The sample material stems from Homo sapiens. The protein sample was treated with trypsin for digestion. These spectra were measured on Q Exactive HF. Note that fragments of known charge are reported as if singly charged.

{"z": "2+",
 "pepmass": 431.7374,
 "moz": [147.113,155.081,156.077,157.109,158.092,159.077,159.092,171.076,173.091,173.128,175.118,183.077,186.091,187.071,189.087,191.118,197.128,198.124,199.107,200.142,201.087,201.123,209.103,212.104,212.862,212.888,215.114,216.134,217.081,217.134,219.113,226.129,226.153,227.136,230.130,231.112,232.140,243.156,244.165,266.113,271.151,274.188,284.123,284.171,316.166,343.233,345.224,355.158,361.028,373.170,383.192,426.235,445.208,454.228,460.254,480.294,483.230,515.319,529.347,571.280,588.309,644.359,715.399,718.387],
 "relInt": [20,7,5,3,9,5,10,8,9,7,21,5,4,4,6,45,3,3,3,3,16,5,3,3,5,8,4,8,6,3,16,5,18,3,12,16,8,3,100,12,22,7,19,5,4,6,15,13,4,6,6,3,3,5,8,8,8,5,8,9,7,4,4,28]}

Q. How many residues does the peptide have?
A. It contains 8 residues.

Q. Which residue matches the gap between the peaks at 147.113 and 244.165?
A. A difference of 97.052 is observed; it matches proline (P), residue mass 97.053.

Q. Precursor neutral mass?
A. A neutral mass of 861.460 Da follows from (m/z − 1.00728) × 2.

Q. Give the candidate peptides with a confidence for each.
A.
1. FAEATVPK (prob. 99%)

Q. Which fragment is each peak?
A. 244.165 is y2 | 191.118 is a2 | 147.113 is y1 | 226.153 is y2-H2O | 219.113 is b2 | 343.233 is y3 | 373.170 is internal AEAT | 515.319 is y5 | 644.359 is y6 | 715.399 is y7 | 227.136 is y2-NH3

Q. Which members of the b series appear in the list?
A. b2.